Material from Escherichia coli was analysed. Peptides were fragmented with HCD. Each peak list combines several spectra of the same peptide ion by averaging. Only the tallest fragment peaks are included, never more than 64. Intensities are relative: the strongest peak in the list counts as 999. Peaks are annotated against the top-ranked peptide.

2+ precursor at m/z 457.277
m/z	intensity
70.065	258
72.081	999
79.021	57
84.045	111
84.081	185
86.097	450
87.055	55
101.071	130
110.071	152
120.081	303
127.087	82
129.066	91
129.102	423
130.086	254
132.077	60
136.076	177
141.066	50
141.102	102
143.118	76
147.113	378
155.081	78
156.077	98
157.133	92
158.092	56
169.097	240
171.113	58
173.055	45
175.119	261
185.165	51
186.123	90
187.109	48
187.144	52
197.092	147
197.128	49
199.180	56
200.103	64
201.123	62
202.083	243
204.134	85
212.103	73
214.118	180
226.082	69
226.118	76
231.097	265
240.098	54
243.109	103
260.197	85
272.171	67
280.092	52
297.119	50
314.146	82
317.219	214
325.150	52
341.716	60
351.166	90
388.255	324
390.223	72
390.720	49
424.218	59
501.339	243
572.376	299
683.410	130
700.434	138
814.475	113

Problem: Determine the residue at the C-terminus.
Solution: K, that is, lysine.

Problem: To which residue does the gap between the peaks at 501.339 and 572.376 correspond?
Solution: With a residue mass of 71.037, alanine (A) matches the gap of 71.037.

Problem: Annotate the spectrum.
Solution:
imm V	72.081
imm Q-17	84.045
imm K-17	84.081
imm L/I	86.097
imm N	87.055
imm Q	101.071
internal AG	129.066
y1-18	129.102
y1-17	130.086
internal GL-28	143.118
y1	147.113
internal GL	171.113
a2	186.123
b2-17	197.092
internal QA	200.103
b2	214.118
internal NQ	243.109
y2	260.197
internal NQA	314.146
y3	317.219
b3-17	325.150
y4	388.255
y5	501.339
y6	572.376
y7-17	683.410
y7	700.434
y8	814.475

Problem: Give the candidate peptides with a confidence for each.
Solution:
1) VNQALAGLK	99%

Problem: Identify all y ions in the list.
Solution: y1, y2, y3, y4, y5, y6, y7 and y8.

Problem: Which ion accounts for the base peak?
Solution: The ion imm V gives the peak at m/z 72.081; it corresponds to the immonium ion of valine.

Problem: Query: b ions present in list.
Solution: b2.